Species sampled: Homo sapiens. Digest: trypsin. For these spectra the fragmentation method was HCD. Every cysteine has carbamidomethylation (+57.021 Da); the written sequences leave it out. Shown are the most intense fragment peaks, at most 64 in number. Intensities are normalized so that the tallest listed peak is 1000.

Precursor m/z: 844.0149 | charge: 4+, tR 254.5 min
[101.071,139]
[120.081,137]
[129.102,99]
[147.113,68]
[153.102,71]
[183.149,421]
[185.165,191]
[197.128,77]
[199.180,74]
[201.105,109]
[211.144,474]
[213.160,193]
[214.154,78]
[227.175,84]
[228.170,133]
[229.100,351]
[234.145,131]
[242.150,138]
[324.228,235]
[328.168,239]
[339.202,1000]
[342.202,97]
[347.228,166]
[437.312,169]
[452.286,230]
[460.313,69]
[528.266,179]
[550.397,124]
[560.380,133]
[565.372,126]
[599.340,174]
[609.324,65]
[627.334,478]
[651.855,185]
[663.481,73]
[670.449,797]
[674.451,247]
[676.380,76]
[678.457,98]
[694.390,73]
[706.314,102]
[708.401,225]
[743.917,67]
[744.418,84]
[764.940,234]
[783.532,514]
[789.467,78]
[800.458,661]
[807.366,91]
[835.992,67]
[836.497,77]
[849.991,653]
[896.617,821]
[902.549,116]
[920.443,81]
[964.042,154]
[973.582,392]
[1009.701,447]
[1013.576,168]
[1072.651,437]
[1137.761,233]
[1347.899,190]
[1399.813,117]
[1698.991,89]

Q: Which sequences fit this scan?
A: LVEEGVPKEHLALLAVPMVPLQIILPLIISK (secure, 99%)

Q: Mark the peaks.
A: y1 147.113; y2 234.145; y3 347.228; y4 460.313; y6 670.449; y7 783.532; y8 896.617; y9 1009.701; y10 1137.761; y12 1347.899; y12^2 674.451; b2 213.160; b3 342.202; b5 528.266; b6 627.334; b12^2 651.855; b13^2 708.401; b14^2 764.940; b15^2 800.458; b16 1698.991; b16^2 849.991; b18^2 964.042; b19^2 1013.576; y1-H2O 129.102; y10-H2O^2 560.380; b6-H2O 609.324; a2 185.165; a6 599.340; internal PL-CO 183.149; internal VP 197.128; internal LL-CO 199.180; internal PM-CO 201.105; internal PL 211.144; internal LQ-CO 214.154; internal LL 227.175; internal PM 229.100; internal LQ 242.150; internal ILP 324.228; internal VPM 328.168; internal PLQ 339.202; internal IILP 437.312; internal PLQI 452.286; internal PLQII 565.372; internal PKEHLA 676.380; internal PLQIIL 678.457; imm. Q 101.071

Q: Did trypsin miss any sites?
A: 1, located after K8.

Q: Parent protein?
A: Acetyl-coenzyme A transporter 1 (SLC33A1, O00400), residues 335 to 365.

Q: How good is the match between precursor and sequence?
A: The theoretical m/z is 844.0131, which gives an error of +2.1 ppm.